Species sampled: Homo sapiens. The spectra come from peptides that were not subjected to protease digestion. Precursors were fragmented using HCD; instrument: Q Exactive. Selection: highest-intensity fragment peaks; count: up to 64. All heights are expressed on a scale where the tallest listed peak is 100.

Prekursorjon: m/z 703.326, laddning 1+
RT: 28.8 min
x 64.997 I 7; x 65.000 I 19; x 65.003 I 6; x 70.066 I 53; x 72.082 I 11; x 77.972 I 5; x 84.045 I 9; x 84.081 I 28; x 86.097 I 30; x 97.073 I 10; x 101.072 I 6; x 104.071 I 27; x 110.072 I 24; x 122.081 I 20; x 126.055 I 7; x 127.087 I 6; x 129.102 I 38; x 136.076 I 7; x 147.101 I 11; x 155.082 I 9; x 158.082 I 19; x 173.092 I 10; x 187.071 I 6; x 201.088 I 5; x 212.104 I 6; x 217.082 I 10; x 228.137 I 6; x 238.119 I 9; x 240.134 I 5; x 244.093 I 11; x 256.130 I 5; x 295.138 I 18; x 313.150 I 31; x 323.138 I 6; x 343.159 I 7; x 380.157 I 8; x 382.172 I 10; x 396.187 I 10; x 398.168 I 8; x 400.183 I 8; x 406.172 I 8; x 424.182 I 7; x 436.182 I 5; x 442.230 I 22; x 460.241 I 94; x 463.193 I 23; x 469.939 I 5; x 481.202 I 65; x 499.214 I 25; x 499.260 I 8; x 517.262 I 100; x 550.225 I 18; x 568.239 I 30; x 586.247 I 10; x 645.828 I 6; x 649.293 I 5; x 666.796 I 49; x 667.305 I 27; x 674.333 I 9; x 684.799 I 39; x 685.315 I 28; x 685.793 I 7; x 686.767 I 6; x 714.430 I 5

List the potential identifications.
GEGPGTSV [secure]

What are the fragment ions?
460.241 → y5
517.262 → y6 +G
187.071 → b2 +GE
244.093 → b3 +G
398.168 → b5 +PG
499.214 → b6 +T
586.247 → b7 +S
442.230 → y5-18
323.138 → b4-18
380.157 → b5-18
481.202 → b6-18
568.239 → b7-18
685.315 → prec-18
127.087 → int(GP-28)
155.082 → int(GP)
212.104 → int(GPG)
238.119 → int(PGT-18)
256.130 → int(PGT)
313.150 → int(GPGT)
343.159 → int(PGTS)
70.066 → imm P
72.082 → imm V
84.045 → imm E-18

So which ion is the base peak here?
The peak at m/z 517.262 comes from y6, that is, the last 6 residues (GPGTSV), charge 1+.

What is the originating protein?
Melanoma-associated antigen E1 (MAGEE1, Q9HCI5), residues 205 to 212.